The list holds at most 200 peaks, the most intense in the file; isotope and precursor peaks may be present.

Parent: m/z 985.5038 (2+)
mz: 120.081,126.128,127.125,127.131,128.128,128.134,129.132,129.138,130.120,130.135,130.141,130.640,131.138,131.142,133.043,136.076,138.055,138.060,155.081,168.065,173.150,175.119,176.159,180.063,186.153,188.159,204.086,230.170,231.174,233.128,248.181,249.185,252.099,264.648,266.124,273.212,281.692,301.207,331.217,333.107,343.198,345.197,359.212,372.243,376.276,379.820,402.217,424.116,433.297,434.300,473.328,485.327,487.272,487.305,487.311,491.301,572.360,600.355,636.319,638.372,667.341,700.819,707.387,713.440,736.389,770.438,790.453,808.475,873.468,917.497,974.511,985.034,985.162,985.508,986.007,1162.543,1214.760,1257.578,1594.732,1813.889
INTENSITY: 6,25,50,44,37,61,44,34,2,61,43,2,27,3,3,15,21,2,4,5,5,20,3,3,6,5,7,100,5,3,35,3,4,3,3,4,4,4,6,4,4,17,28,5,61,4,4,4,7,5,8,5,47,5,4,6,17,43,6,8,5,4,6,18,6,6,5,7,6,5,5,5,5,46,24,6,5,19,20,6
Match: [TMT6plex]-EQLIC[Carbamidomethyl]EC[Carbamidomethyl]GLFDK[TMT6plex] (90%)
Mods: a TMT 6/10/11-plex tag on the N-terminus, carbamidomethylation on C5, carbamidomethylation on C7 and a TMT 6/10/11-plex tag on K12
Calculated mass: 1969.0055 Da
Precursor mass error: -6.3 ppm
Matched intensity: 75%
Backbone bonds with an ion: 9 of 11
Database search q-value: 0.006
Protein: Polyunsaturated fatty acid 5-lipoxygenase (ALOX5, P09917)
Protein's organism: Homo sapiens
Observed mass: 1968.993 Da
Residues the ladder does not order: E6-C7, G8-L9
Peak annotations:
120.081 Imm-F
126.128 reporter
127.125 reporter
127.131 reporter
128.128 reporter
128.134 reporter
129.132 reporter
129.138 reporter
130.135 reporter
130.141 reporter
131.138 reporter
131.142 reporter
133.043 Imm-C(cam)
230.170 whole tag
231.174 whole tag+i
331.217 a1
359.212 b1
376.276 y1
487.272 b2
491.301 y2
572.360 a3
600.355 b3
638.372 y3
713.440 b4
808.475 y5
873.468 b5
985.508 prec²⁺
986.007 prec²⁺+i
1162.543 b7
1257.578 y8
1594.732 b11

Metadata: Species: Homo sapiens. Sample details: material: lung tissue; clinical group: never-smoker lung adenocarcinoma without EGFR or ALK alteration; extract: tryptic peptides, high-pH reversed-phase fraction, global proteome; fraction: 10. Proteolytic enzyme: trypsin. Run on Q Exactive, fragmented with HCD.